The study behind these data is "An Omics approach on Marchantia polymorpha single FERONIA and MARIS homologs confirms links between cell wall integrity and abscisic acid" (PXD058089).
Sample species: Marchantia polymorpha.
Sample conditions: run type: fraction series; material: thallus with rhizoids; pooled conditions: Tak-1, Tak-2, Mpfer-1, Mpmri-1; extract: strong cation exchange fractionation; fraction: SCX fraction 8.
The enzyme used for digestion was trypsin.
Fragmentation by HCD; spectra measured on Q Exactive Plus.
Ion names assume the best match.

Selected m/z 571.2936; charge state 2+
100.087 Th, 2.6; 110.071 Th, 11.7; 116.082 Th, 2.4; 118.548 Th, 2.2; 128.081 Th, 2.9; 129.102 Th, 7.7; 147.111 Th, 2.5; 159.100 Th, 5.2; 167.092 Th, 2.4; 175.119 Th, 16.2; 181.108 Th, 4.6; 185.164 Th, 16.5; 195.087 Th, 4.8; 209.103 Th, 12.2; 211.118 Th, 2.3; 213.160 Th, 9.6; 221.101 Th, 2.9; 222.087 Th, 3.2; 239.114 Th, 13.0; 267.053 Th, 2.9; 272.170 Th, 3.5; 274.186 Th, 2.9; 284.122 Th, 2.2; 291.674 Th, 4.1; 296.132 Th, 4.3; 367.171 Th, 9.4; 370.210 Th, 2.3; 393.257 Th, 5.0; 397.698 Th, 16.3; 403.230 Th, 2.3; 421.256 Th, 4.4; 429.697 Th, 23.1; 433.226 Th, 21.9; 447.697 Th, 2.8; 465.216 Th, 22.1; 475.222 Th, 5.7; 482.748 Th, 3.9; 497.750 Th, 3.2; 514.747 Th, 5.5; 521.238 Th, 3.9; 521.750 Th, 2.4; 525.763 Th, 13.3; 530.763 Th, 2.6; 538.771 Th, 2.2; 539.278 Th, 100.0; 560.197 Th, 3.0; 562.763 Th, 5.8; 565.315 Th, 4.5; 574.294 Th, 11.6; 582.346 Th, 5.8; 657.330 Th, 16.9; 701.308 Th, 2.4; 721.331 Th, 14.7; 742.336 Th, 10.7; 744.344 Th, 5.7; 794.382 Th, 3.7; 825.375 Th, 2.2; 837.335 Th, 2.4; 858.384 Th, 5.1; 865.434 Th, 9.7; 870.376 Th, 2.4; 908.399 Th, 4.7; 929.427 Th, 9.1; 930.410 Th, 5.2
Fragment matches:
175.119 → y1 +R
475.222 → y4 +AND
574.294 → y5 +V
721.331 → y6 +M(ox)
858.384 → y7 +H
429.697 → y7++
929.427 → y8 +A
465.216 → y8++
514.747 → y9++ +V
213.160 → b2 +IV
421.256 → b4 +AH
657.330 → y6-CH4SO
397.698 → y7-CH4SO++
482.748 → y9-CH4SO++
185.164 → a2
110.071 → Imm-H
Potential peptides:
#1 IVAHM(ox)VANDR: 99%
Modified residues: oxidation on M5
Formula: C47H80N16O15S
Calculated monoisotopic mass: 1140.5710 Da
Matched intensity: 37%
Bonds covered: 7 of 9
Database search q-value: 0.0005
Observed mass: 1140.573 Da
Order taken from the database: A7-D9